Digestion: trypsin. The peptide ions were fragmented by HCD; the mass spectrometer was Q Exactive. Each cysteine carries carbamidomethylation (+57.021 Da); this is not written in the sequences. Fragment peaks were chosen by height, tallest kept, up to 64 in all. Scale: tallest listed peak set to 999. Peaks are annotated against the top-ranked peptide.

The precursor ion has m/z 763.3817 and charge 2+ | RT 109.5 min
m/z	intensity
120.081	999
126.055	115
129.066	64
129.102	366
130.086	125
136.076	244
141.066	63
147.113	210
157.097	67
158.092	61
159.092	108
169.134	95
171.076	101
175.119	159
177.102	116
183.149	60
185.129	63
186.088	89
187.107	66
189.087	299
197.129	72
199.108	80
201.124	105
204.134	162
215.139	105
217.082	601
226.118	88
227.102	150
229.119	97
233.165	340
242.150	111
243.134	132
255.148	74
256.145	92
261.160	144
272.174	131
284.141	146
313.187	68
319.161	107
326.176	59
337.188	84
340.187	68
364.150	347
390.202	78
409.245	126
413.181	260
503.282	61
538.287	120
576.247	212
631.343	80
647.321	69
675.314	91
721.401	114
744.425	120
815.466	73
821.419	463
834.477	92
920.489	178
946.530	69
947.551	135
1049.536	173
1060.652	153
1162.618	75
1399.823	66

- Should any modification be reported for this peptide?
  No.

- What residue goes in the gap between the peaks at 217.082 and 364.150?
  The distance between the peaks is 147.068, which fits the residue mass of phenylalanine (F), 147.068.

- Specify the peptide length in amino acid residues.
  Peptide length = 12 residues.

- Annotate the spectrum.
  y1 +K at 147.113 | y3 +YV at 409.245 | y4 +E at 538.287 | y6 +PW at 821.419 | y7 +V at 920.489 | y8 +E at 1049.536 | y9 +I at 1162.618 | b2 +SE at 217.082 | b3 +F at 364.150 | y1-H2O at 129.102 | y1-NH3 at 130.086 | a2 at 189.087 | int(VP-CO) at 169.134 | int(VP) at 197.129 | int(EV-CO) at 201.124 | int(IE-CO) at 215.139 | int(EV) at 229.119 | int(FI-CO) at 233.165 | int(IE) at 243.134 | int(PW-CO) at 256.145 | int(FI) at 261.160 | int(PW) at 284.141 | int(EFI) at 390.202 | int(PWE) at 413.181 | int(PWEY) at 576.247 | int(PWEYV) at 675.314 | imm. F at 120.081 | imm. Y at 136.076 | imm. W at 159.092

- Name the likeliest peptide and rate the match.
  SEFIEVPWEYVK, 0.99

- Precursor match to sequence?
  Compared with the calculated m/z (763.3823), the error amounts to -0.8 ppm.

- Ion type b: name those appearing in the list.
  b2 and b3.

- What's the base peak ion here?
  At m/z 120.081 the ion is imm. F, which denotes the immonium ion of phenylalanine.